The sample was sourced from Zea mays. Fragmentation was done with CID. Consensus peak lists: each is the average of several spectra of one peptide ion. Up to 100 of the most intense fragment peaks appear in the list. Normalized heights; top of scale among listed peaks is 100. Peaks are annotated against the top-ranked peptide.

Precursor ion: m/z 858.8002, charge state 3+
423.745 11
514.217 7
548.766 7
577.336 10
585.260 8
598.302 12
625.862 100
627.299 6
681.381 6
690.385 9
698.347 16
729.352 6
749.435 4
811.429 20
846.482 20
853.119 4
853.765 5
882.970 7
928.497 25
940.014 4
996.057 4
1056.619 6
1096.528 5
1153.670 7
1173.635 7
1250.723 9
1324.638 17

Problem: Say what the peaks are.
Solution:
749.435  y6
846.482  y7 +P
423.745  y7²⁺
1056.619  y9 +PL
1153.670  y10 +P
577.336  y10²⁺
1250.723  y11 +P
625.862  y11²⁺
690.385  y12²⁺ +E
1173.635  y21²⁺
585.260  b5
698.347  b6 +L
811.429  b7 +I
1096.528  b10 +GNN
1324.638  b12 +VE
681.381  y12-H2O²⁺
853.119  parent-NH3³⁺

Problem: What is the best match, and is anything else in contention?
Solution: {"PMNLELIGNNVEPPPLPPLIHNR": 0.99}

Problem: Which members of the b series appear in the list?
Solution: b5, b6, b7, b10 and b12.

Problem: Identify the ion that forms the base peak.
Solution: The signal at m/z 625.862 corresponds to y11²⁺, namely the last 11 residues (PPPLPPLIHNR), charge 2+.